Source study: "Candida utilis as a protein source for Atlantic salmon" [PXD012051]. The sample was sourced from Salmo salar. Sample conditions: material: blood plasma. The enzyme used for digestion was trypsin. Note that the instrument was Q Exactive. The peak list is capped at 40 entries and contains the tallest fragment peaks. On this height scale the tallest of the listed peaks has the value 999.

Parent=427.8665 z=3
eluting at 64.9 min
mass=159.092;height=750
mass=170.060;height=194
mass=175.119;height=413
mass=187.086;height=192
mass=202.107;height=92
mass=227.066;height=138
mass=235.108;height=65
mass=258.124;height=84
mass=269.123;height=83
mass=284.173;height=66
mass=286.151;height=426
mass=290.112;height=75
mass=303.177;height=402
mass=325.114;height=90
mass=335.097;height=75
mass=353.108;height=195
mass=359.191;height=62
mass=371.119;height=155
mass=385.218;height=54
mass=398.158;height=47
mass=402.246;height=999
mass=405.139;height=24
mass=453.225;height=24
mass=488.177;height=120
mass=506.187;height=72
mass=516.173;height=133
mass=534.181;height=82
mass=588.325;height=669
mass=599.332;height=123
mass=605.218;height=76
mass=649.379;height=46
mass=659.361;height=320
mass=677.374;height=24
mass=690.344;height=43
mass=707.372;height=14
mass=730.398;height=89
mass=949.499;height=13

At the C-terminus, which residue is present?
Arginine, i.e. R.

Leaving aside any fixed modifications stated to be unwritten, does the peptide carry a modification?
Modifications to report: none.

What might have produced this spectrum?
EDGSYAAWVQR
Chance of being right: 0.99

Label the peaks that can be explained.
402.246	y3
159.092	immonium W
588.325	y4
286.151	y2-NH3
175.119	y1
303.177	y2
659.361	y5
371.119	b4-H2O
227.066	b2-H2O
730.398	y6
258.124	AW internal
534.181	b5-H2O
605.218	b6-H2O
235.108	YA internal
385.218	y3-NH3

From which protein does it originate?
Complement C3 (LOC106595495, A0A1S3QRL5), residues 1064 to 1074; number of other genes with the same peptide: 3.

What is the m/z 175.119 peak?
Peak m/z 175.119 -> y1: the last residue (R), charge 1+.